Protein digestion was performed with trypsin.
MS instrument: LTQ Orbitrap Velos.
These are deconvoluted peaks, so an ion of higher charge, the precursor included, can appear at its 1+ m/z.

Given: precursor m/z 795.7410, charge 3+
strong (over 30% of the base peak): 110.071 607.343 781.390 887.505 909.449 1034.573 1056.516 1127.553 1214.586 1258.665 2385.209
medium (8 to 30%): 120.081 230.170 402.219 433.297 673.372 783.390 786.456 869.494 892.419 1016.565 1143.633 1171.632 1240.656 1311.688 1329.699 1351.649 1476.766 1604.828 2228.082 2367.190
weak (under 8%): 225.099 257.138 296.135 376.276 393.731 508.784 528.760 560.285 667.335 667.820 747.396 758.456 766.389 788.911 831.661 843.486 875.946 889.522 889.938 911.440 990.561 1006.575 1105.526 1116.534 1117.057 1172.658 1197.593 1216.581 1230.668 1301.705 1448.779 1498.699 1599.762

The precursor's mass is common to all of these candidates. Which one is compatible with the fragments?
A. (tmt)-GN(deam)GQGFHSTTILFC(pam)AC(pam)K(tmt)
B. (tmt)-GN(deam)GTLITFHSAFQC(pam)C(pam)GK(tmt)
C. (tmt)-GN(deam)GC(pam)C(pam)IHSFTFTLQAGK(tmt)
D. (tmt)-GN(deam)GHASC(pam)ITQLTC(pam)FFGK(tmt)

It's B: (tmt)-GN(deam)GTLITFHSAFQC(pam)C(pam)GK(tmt). b and y ions with a match: 3 for A, 23 for B, 3 for C and 4 for D.

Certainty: firm
Marked peaks: 110.07 H immonium; 120.08 F immonium; 225.10 int(HS); 230.17 tag ion; 296.14 int(HSA); 376.28 y1; 402.22 b2; 433.30 y2; 528.76 y6++; 560.29 b4; 607.34 y3; 667.82 y9-NH3++; 673.37 b5; 758.46 a6; 781.39 y4; 786.46 b6; 869.49 b7-H2O; 887.51 b7; 889.94 b14++; 892.42 y5-NH3; 909.45 y5; 1006.58 a8; 1016.57 b8-H2O; 1034.57 b8; 1056.52 y6; 1127.55 y7; 1143.63 a9; 1171.63 b9; 1214.59 y8; 1230.67 a10; 1240.66 b10-H2O; 1258.67 b10; 1301.71 a11; 1311.69 b11-H2O; 1329.70 b11; 1351.65 y9; 1448.78 a12; 1476.77 b12; 1599.76 y11; 1604.83 b13; 2385.21 precursor